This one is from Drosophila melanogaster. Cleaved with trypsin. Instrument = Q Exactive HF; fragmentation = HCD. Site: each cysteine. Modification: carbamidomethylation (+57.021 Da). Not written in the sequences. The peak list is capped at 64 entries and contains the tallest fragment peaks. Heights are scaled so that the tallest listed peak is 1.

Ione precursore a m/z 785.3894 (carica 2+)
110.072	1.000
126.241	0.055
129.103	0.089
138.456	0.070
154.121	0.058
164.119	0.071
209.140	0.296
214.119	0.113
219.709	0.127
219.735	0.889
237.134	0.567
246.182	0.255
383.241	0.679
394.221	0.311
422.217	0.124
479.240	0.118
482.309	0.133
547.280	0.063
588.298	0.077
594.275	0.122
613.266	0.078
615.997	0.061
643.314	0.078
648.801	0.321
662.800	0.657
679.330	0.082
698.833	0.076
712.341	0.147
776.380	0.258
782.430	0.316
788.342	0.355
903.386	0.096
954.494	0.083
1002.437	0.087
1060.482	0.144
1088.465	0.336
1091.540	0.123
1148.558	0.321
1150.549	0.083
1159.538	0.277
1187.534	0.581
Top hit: VNAHGHGDHYVHVK
Est. probability: 0.99
PTMs: none | Backbone bonds with an ion: 9 of 13 | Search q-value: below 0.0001 | Precursor neutral mass: 1568.764 Da | Order not shown by the fragments: V1-N2, H6-D8, H9-Y10
Matched peaks: {"y(2)+": 246.182, "y(3)+": 383.241, "y(4)+": 482.309, "y(6)+": 782.430, "y(9)+": 1091.540, "y(10)+": 1148.558, "y(11)++": 643.314, "b(2)+": 214.119, "b(4)+": 422.217, "b(5)+": 479.240, "b(8)+": 788.342, "b(10)+": 1088.465, "b(11)+": 1187.534, "b(11)++": 594.275, "b(12)++": 662.800, "b(13)++": 712.341, "y(1)-H2O+": 129.103, "a(4)+": 394.221, "a(11)+": 1159.538, "p-H2O++": 776.380, "internal VH-CO": 209.140, "internal VH": 237.134, "immonium H": 110.072}